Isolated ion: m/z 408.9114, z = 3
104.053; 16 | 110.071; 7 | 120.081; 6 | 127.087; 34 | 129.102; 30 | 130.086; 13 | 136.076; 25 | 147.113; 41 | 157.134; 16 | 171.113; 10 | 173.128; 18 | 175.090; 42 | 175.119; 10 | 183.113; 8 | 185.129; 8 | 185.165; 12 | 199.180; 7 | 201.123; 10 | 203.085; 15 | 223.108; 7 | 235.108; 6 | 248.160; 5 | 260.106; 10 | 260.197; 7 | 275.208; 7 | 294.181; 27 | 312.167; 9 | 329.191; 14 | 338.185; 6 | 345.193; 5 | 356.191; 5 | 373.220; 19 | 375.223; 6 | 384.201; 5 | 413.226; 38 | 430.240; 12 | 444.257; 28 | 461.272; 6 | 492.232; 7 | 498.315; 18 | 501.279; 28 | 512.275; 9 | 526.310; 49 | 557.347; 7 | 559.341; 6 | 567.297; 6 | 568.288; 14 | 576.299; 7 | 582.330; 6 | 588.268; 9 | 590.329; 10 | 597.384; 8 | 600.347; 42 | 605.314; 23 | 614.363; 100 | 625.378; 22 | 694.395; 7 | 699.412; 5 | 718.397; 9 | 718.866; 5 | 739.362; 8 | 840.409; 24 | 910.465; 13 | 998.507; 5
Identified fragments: {"175.119": "y1", "329.191": "y3", "430.240": "y4", "501.279": "y5", "600.347": "y6", "699.412": "y7", "413.226": "b4", "526.310": "b5", "625.378": "b6", "312.167": "y3-NH3", "498.315": "a5", "597.384": "a6"}
Best hit: RGAQIVVATPGR
Reliability: 99%
Mods: none; Molecular formula: C52H93N19O15; Calculated monoisotopic mass: 1223.7099 Da; Error: +2.1 ppm; Share of listed intensity explained: 26%; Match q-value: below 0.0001; Protein: RNA helicase (Celly_0324, F0RHQ0); Species: Cellulophaga lytica; Residues whose order the peaks leave open: R1-Q4, P10-G11
Probable co-eluting peptide: LASITYDGEKK (3+, m/z 408.89): y1 147.113, b2 185.129, y2 275.208, y4 461.272, y5 576.299, y6 739.362, y7 840.409

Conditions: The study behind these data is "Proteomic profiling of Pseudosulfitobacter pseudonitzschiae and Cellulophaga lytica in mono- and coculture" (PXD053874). The study covers Cellulophaga lytica and Pseudosulfitobacter pseudonitzschiae. The sample: material: cells from agar colonies; medium: RMAR agar (1.2% agar). Digested with trypsin. MS2 spectra: HCD, acquired on Orbitrap Exploris 480.